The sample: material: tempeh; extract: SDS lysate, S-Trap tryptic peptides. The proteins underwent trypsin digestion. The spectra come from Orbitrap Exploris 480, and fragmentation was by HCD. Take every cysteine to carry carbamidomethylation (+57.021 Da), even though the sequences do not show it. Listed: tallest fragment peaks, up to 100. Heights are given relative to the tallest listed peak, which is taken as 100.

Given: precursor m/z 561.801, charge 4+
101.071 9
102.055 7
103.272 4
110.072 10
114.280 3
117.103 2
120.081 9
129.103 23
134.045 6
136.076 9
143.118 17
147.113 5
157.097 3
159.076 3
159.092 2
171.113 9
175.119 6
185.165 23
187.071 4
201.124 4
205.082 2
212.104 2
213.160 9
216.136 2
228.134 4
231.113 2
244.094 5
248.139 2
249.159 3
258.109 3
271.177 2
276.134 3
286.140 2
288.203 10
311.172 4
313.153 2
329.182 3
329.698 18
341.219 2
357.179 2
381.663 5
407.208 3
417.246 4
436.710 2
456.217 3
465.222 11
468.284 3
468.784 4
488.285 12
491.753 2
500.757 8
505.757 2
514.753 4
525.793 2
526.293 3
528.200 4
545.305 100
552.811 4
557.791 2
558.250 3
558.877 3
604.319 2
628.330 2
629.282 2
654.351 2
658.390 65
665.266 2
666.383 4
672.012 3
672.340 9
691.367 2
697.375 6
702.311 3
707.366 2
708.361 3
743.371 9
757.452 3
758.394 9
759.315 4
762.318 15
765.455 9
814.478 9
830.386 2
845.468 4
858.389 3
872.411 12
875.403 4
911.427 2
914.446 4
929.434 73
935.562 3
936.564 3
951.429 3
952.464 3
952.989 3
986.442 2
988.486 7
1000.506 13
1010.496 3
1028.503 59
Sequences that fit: {"IVQFQSKPNTILLPHHADAD": "90%"}
Molecular formula: C101H158N28O30
Theoretical neutral mass: 2243.1699 Da
Bonds covered: 10 of 19
Neutral mass: 2243.175 Da
Peptide ends: one end was not made by the enzyme
Order not shown by the fragments: I1-V2, Q5-K7, P8-I11, H15-D18
Fragment assignments: 185.165 -> a2, 762.318 -> y7, 488.285 -> b4, 110.072 -> H immonium, 101.071 -> Q immonium, 120.081 -> F immonium, 213.160 -> b2, 988.486 -> y9, 134.045 -> y1, 381.663 -> y7++, 187.071 -> y2-H2O, 875.403 -> y8, 341.219 -> b3, 707.366 -> y13++, 665.266 -> y6, 205.082 -> y2